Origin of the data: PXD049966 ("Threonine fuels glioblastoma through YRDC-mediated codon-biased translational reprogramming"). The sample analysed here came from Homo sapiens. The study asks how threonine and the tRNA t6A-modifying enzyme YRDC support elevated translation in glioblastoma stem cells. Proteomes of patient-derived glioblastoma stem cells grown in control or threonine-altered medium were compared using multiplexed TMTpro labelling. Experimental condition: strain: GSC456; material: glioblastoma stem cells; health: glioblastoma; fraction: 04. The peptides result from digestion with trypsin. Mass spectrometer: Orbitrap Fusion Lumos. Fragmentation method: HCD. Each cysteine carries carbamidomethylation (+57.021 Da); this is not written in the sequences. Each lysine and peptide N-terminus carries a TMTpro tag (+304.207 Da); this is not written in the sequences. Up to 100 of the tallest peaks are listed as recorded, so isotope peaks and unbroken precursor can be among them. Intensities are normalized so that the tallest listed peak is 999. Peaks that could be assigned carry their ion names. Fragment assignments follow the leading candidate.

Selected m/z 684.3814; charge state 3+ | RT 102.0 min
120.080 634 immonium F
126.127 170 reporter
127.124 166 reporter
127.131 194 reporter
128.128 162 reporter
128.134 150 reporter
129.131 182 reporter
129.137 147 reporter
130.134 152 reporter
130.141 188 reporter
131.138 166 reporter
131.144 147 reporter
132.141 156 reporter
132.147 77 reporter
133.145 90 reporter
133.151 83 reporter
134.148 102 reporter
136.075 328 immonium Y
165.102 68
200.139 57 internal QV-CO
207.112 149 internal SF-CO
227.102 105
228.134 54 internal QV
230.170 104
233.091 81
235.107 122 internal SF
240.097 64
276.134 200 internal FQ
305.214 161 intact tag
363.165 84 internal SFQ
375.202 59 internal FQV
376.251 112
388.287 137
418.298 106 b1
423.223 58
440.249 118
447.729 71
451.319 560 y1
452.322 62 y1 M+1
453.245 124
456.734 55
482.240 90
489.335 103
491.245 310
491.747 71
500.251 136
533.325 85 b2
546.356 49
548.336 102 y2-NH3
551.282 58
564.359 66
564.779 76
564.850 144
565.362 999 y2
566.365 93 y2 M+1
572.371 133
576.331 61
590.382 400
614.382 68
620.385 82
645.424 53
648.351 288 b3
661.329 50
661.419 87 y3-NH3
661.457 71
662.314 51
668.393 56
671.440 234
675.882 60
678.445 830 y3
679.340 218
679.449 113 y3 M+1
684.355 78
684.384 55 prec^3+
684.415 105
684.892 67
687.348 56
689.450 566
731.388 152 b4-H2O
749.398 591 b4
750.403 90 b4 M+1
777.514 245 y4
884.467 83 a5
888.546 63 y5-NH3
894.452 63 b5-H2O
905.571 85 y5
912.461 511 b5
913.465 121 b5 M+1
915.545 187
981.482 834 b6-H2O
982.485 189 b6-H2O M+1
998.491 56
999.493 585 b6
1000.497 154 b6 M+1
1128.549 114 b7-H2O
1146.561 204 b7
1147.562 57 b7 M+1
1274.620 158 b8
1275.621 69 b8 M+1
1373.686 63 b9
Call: LDDTYSFQVINK
Certainty: 0.99
Alternative assignments: none in contention
Modifications: only the fixed ones
Intensity explained: 71%
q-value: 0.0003
From protein: HEAT repeat-containing protein 1 (HEATR1, Q9H583)
Position in protein: 1337-1348
Organism: Homo sapiens
Observed mass: 2050.122 Da